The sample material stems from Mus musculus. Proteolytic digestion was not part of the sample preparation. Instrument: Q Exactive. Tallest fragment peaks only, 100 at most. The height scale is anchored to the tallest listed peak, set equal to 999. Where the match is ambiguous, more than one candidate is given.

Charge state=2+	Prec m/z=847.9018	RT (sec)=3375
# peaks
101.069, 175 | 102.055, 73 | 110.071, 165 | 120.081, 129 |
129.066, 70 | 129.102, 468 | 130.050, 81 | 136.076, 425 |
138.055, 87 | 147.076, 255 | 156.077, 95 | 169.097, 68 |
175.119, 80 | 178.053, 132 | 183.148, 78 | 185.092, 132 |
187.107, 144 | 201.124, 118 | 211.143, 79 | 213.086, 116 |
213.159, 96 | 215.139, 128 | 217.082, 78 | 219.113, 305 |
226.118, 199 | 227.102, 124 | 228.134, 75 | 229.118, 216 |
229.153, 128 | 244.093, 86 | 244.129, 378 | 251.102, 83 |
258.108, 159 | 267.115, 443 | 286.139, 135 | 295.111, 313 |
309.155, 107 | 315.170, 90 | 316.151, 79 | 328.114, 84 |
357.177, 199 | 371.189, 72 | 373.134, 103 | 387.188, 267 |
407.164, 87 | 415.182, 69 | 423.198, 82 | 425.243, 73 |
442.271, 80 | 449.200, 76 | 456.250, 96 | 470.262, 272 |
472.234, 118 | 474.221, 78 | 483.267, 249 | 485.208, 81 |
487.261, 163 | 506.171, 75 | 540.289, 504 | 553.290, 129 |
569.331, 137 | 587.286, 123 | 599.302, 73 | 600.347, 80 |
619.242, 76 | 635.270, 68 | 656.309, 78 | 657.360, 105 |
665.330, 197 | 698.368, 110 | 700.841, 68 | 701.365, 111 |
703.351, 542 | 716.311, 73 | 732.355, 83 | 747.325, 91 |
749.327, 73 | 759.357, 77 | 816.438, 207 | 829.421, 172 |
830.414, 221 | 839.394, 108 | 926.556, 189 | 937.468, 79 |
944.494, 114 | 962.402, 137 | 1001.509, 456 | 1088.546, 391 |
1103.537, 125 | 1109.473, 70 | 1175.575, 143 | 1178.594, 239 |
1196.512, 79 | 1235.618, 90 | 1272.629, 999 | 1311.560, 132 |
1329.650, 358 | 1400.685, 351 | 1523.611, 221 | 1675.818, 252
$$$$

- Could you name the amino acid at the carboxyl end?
  Glycine [G].

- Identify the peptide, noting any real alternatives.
  YMAGPSSGQIYGPGPRG (prob. 99%)

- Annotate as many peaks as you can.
  483.267 [y5], 540.289 [y6], 703.351 [y7], 816.438 [y8], 944.494 [y9], 1001.509 [y10], 1088.546 [y11], 1175.575 [y12], 1272.629 [y13], 1329.650 [y14], 665.330 [y14²⁺], 1400.685 [y15], 700.841 [y15²⁺], 295.111 [b2], 267.115 [a2], 839.394 [precursor-NH3²⁺], 226.118 [int(AGP)], 309.155 [int(GPGP)], 136.076 [immonium Y]

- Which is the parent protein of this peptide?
  Lipoma-preferred partner homolog (Lpp, Q8BFW7), residues 235 to 251.

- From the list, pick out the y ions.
  y5, y6, y7, y8, y9, y10, y11, y12, y13, y14 and y15.

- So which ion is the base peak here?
  m/z 1272.629 is labelled y13, which refers to the last 13 residues (PSSGQIYGPGPRG), charge 1+.

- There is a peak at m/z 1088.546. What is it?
  Peak at m/z 1088.546, assigned y11: the last 11 residues (SGQIYGPGPRG), charge 1+.